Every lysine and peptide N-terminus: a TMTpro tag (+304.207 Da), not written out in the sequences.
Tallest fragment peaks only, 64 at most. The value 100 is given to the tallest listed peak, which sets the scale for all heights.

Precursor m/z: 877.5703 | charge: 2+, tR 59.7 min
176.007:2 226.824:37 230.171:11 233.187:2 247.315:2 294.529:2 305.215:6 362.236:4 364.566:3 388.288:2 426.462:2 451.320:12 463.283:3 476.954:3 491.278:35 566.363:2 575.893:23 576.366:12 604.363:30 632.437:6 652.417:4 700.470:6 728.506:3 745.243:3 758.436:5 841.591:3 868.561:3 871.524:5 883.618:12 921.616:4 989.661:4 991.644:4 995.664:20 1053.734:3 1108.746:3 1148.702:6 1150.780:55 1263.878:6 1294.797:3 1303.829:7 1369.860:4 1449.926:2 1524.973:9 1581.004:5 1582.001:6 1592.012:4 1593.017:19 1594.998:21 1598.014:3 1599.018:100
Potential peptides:
1. GEIPGLKK 0.99
Modified residues: only the fixed ones | Formula: C62[13C]21H143N13[15N]6O20 | Cleavages seen: 7 of 7 | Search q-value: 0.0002
Identified fragments:
305.215,tag ion
362.236,b1
451.320,y1
463.283,a2
491.278,b2
575.893,y5^2+
576.366,a3
604.363,b3
632.437,y6^2+
652.417,b7^2+
700.470,int. PGLK
758.436,b5
868.561,parent-H2O^2+
871.524,b6
883.618,y2
1053.734,y4
1150.780,y5
1263.878,y6
1303.829,b7

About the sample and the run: Peptides were generated by digestion with trypsin. For these measurements the instrument was Orbitrap Fusion Lumos.